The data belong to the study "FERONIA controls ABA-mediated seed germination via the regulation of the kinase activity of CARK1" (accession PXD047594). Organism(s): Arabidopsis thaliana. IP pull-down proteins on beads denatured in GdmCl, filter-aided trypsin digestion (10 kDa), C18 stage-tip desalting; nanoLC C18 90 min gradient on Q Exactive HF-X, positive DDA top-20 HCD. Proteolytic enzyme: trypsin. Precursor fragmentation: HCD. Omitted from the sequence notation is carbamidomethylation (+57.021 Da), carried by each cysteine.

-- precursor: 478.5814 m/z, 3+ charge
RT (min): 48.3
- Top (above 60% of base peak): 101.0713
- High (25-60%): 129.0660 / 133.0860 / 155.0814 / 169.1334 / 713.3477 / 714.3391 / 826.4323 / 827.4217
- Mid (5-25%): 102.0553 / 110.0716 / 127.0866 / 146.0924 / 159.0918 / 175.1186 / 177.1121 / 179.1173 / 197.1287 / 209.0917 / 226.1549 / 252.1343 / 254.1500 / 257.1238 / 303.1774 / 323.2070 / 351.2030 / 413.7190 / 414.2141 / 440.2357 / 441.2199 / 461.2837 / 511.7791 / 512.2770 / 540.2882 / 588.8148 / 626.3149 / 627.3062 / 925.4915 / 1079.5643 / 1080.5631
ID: GAQ(deam)PGPVLSWHQR
Conf.: 0.80
Other possibilities: GAQPGPVLSWHQ(deam)R (prob. 0.05)
The fragments leave the site open.
Protein's organism: Arabidopsis thaliana; Precursor neutral mass: 1432.722 Da
Assigned peaks under the best match:
- a2, 101.0713
- imm H, 110.0716
- int. PG-CO, 127.0866
- b2, 129.0660
- int. PG, 155.0814
- imm W, 159.0918
- int. PV-CO, 169.1334
- y1, 175.1186
- int. PV, 197.1287
- int. PGP, 252.1343
- int. GPV, 254.1500
- y2, 303.1774
- int. PGPV, 351.2030
- y6^2, 413.7190
- y3, 440.2357
- y8^2, 511.7791
- y8^2 isotope, 512.2770
- y9^2, 540.2882
- y10^2, 588.8148
- y4, 626.3149
- y5, 713.3477
- y6, 826.4323
- y7, 925.4915
- y9, 1079.5643